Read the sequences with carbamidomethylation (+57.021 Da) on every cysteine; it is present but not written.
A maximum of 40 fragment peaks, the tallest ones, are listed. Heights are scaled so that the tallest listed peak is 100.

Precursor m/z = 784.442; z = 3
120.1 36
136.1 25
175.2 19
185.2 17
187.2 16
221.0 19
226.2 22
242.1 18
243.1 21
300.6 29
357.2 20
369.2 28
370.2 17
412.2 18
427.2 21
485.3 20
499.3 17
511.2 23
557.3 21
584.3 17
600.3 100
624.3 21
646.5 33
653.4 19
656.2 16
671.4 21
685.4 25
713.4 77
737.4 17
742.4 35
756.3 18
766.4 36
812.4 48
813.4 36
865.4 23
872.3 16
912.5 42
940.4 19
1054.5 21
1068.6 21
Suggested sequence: FTPQGEVLLQLANQVLPQISR
Reliability: highly likely
Intensity explained: 42%
Backbone bonds with an ion: 8 of 20
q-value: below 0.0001
Measured neutral mass: 2350.304 Da
Stretches of unproven order: F1-L8, L9-Q10, L11-A12, P17-S20
What each peak is: y5 = 600.3; y6 = 713.4; y7 = 812.4; imm. F = 120.1; y5^2 = 300.6; y9 = 1054.5; b10^2 = 557.3; y4-H2O = 485.3; y3-H2O or y6^2 = 357.2; y1 = 175.2; y8 = 940.4; a2 = 221.0; b8 = 872.3

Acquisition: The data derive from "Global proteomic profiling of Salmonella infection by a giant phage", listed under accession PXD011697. This sample is of Salmonella phage SPN3US origin. The peptides result from digestion with trypsin. Which instrument? Orbitrap Fusion Lumos. MS2 resolution: low (0.5 m/z tolerance).